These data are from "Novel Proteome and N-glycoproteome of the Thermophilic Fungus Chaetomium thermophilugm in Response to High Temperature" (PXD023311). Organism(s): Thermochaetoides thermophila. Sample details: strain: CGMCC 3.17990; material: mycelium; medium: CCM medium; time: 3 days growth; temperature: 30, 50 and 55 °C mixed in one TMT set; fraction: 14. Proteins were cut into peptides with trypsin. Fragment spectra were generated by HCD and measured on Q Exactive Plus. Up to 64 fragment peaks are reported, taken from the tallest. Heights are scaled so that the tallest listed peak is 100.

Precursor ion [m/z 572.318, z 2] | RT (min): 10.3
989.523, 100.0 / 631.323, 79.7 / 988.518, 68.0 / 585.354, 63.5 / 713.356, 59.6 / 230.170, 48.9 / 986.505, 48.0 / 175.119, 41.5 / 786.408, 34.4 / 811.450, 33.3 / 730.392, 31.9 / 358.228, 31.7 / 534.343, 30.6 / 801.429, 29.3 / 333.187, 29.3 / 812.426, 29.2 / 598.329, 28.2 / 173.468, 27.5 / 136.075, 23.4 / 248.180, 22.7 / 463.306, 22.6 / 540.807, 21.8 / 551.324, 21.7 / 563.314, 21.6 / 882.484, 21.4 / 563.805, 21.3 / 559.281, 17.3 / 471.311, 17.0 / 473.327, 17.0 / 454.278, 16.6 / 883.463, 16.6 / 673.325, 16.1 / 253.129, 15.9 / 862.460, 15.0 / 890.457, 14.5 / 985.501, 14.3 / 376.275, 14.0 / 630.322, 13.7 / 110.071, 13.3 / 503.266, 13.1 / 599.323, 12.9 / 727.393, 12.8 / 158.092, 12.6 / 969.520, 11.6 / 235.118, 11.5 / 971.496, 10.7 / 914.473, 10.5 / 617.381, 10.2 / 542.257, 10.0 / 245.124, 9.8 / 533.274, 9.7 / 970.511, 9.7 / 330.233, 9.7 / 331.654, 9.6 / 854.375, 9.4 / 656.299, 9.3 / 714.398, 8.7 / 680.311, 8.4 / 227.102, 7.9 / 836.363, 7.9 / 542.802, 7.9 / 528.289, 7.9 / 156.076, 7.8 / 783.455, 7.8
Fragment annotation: y1 = 175.119; y3 = 333.187; y5 = 559.281; y6 = 673.325; y7 = 786.408; b1 = 358.228; b2 = 471.311; b3 = 585.354; b5 = 811.450; b6 = 882.484; b7 = 969.520; y1-NH3 = 158.092; y2-NH3 = 245.124; y5-NH3 = 542.257; y6-NH3 = 656.299; a1 = 330.233; a5 = 783.455; precursor-H2O^2 = 563.314; precursor-NH3^2 = 563.805; tag ion = 230.170
Candidate: [TMT6plex]-QLNPEASR [99%]
Modified residues: a TMT 6/10/11-plex tag on the N-terminus
Intensity explained: 33%
Bonds covered: 6 of 7
Taxon: Chaetomium thermophilum